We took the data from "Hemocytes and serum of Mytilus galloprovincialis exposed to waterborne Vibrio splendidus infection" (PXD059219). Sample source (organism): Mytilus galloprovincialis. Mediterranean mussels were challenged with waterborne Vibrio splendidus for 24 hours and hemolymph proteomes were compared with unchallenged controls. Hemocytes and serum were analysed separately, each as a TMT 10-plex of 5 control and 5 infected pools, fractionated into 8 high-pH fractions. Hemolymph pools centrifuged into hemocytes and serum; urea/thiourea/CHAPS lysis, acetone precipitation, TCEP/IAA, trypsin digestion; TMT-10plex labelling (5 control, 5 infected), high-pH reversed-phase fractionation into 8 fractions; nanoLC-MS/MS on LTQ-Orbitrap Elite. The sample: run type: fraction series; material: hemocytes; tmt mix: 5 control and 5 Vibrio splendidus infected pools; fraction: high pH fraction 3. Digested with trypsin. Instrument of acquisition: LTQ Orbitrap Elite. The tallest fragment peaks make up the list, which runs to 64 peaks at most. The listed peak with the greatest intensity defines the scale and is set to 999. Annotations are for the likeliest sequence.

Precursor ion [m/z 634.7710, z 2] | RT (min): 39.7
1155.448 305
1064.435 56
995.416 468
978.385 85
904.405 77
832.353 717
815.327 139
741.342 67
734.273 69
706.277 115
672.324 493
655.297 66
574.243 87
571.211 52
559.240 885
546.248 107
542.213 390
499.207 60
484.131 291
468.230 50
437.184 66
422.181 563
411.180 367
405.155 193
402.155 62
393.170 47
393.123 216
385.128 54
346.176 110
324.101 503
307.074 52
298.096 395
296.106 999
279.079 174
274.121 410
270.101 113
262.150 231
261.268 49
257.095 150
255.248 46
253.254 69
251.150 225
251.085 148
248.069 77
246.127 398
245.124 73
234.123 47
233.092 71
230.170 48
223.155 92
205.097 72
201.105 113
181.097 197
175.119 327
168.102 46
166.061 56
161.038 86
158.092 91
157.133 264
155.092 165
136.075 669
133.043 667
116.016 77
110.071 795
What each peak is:
ion	m/z
int. C[Carbamidomethyl]Y-CO	296.106
y4	559.240
immonium H	110.071
y6	832.353
immonium Y	136.075
immonium C(cam)	133.043
y3	422.181
int. C[Carbamidomethyl]Y	324.101
y5	672.324
y7	995.416
b2	274.121
a2	246.127
int. HC[Carbamidomethyl]	298.096
y4-NH3	542.213
int. C[Carbamidomethyl]LH	411.180
y1	175.119
y8	1155.448
int. C[Carbamidomethyl]YC[Carbamidomethyl]	484.131
y2	262.150
int. LH	251.150
y3-NH3	405.155
y6-NH3	815.327
int. HC[Carbamidomethyl]-CO	270.101
int. LH-CO	223.155
y1-NH3	158.092
int. YC[Carbamidomethyl]LH	574.243
y7-NH3	978.385
int. C[Carbamidomethyl]S	248.069
y2-NH3	245.124
b3	437.184
y5-NH3	655.297
int. HC[Carbamidomethyl]S	385.128
int. C[Carbamidomethyl]LHC[Carbamidomethyl]	571.211
Candidate: IC[Carbamidomethyl]YC[Carbamidomethyl]LHC[Carbamidomethyl]SR
Estimated confidence: confident
Matched intensity: 79%; Order not shown by the fragments: none